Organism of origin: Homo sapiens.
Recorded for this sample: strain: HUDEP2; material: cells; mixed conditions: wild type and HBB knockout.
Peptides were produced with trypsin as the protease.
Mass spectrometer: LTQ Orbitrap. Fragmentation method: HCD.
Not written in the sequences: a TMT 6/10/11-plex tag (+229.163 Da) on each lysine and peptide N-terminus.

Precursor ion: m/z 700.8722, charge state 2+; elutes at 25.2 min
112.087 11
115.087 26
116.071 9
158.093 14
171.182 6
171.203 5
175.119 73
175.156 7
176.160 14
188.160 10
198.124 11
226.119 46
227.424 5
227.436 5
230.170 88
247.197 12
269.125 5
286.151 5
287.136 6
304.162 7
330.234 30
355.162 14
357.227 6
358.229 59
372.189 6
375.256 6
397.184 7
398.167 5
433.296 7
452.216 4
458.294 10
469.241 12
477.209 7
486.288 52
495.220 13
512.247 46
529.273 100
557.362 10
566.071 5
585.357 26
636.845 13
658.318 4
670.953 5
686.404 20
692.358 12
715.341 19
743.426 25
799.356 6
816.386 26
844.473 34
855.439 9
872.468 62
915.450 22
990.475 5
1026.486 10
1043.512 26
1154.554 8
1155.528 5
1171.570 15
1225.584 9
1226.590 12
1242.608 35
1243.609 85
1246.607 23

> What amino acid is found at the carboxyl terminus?
Arginine, written R.

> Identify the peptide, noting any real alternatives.
QQVTGEPQER
Est. probability: 99%

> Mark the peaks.
112.087 is Imm-R-NH3 | 158.093 is y1-NH3 | 175.119 is y1 | 198.124 is internal-PQ-CO | 226.119 is internal-PQ | 230.170 is whole tag | 286.151 is y2-H2O | 287.136 is y2-NH3 | 304.162 is y2 | 330.234 is a1 | 355.162 is internal-EPQ | 358.229 is b1 | 458.294 is a2 | 486.288 is b2 | 512.247 is y4-NH3 | 529.273 is y4 | 557.362 is a3 | 585.357 is b3 | 658.318 is y5 | 686.404 is b4 | 692.358 is p-NH3(2+) | 715.341 is y6 | 743.426 is b5 | 799.356 is y7-NH3 | 816.386 is y7 | 844.473 is a6 | 855.439 is b6-NH3 | 872.468 is b6 | 915.450 is y8 | 1026.486 is y9-NH3 | 1043.512 is y9

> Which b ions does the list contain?
b1, b2, b3, b4, b5 and b6.

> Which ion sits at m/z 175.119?
The peak at m/z 175.119 belongs to y1, i.e. the last residue (R), charge 1+.

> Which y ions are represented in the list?
y1, y2, y4, y5, y6, y7, y8 and y9.